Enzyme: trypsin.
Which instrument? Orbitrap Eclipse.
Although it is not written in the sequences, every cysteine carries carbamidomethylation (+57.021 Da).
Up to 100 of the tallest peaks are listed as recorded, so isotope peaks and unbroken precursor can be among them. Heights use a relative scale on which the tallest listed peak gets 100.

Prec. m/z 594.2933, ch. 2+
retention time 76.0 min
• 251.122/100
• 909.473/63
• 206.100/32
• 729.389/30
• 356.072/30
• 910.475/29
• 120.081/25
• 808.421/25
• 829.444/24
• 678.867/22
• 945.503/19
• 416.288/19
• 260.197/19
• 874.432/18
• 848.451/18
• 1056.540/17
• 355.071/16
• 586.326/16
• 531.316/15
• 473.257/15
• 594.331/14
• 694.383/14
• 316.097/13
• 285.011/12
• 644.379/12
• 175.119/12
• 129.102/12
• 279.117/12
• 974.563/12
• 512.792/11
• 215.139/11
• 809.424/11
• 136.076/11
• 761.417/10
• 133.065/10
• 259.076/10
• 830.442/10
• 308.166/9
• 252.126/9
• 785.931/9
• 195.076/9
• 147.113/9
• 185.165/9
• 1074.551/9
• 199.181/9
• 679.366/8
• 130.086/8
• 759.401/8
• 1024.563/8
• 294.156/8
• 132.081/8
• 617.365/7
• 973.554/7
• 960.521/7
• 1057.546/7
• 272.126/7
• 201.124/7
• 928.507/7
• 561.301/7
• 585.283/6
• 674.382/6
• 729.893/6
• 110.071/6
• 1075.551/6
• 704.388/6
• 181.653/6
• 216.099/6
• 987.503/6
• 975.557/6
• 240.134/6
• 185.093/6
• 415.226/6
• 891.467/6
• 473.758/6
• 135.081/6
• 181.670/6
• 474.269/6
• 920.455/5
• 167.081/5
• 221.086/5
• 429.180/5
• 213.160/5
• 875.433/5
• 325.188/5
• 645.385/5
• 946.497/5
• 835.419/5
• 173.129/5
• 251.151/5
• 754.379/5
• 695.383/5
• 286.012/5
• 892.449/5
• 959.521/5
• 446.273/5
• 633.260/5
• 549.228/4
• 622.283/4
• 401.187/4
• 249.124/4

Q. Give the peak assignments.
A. 147.113 -> y1+ +K, 260.197 -> y2+ +L, 416.288 -> y4+ +GV, 531.316 -> y5+ +D, 694.383 -> y6+ +Y, 808.421 -> y7+ +N, 909.473 -> y8+ +T, 1056.540 -> y9+ +F, 279.117 -> b2+ +MF, 129.102 -> y1-H2O+, 130.086 -> y1-NH3+, 891.467 -> y8-H2O+, 892.449 -> y8-NH3+, 251.122 -> a2+, 585.283 -> prec-H2O++, 272.126 -> internal DGV, 120.081 -> F immonium, 136.076 -> Y immonium, 252.126 -> a2+ isotope, 695.383 -> y6+ isotope, 809.424 -> y7+ isotope, 910.475 -> y8+ isotope, 1057.546 -> y9+ isotope

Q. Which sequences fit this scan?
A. MFTNYDGVLK (confidence 0.99)

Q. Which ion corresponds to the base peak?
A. That peak, m/z 251.122, is a2+: the first 2 residues (MF), charge 1+, minus CO.

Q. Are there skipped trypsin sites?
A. Count: 0.

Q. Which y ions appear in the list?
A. y1, y2, y4, y5, y6, y7, y8 and y9.